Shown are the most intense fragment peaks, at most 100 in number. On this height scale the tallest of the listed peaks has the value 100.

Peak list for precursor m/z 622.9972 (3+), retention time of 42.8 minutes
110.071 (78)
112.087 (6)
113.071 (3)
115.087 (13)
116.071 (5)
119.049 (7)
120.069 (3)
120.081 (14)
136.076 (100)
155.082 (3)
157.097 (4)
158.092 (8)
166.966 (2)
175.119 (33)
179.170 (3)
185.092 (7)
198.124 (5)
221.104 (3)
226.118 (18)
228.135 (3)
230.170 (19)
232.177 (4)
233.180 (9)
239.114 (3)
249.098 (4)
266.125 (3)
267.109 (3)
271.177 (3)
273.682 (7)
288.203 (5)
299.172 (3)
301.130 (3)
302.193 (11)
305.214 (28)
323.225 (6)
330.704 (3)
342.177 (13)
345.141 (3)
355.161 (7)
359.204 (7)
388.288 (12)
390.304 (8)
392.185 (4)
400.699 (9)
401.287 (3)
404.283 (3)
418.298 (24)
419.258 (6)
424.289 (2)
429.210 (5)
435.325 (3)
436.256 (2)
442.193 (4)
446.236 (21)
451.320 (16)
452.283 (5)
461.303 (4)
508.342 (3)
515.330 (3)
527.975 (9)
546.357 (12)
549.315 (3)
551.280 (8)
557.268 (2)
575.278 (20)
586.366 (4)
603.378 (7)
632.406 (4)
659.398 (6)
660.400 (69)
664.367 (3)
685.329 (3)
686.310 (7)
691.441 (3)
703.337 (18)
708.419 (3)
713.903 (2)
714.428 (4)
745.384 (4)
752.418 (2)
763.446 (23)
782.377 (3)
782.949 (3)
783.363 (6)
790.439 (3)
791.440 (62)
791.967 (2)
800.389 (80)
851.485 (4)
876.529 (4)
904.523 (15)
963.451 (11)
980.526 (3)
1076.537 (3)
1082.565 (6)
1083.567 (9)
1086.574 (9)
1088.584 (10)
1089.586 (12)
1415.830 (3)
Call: (+304.21)-LQGGMLYPQESPSR, 0.99
PTMs: a TMTpro tag on the N-terminus
Mass error: +3.6 ppm
Matched intensity: 62%
Backbone bonds with an ion: 12 of 13
Species: Homo sapiens
Fragment annotation: 112.09 [immonium R-NH3]; 136.08 [immonium Y]; 157.10 [int. SP-CO]; 158.09 [y1-NH3]; 175.12 [y1]; 185.09 [int. SP]; 198.12 [int. PQ-CO]; 226.12 [int. PQ]; 305.21 [whole tag]; 342.18 [y3-NH3]; 345.14 [int. QES]; 355.16 [int. PQE]; 359.20 [y3]; 390.30 [a1]; 392.19 [y7-NH3 2+]; 400.70 [y7 2+]; 418.30 [b1]; 429.21 [y4-NH3]; 442.19 [int. PQES]; 446.24 [y4]; 546.36 [b2]; 557.27 [y5-H2O]; 575.28 [y5]; 603.38 [b3]; 632.41 [a4]; 660.40 [b4]; 685.33 [y6-H2O]; 686.31 [y6-NH3]; 703.34 [y6]; 763.45 [a5]; 782.38 [y7-H2O]; 783.36 [y7-NH3]; 791.44 [b5]; 800.39 [y7]; 876.53 [a6]; 904.52 [b6]; 963.45 [y8]; 1076.54 [y9]

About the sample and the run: The specimen is from Homo sapiens. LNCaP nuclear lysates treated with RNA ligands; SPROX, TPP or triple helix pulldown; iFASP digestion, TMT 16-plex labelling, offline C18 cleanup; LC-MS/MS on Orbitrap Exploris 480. Conditions of this sample: strain: LNCaP; material: nuclear lysate. Proteins were proteolysed with trypsin. Fragmentation: HCD; instrument: Orbitrap Exploris 480.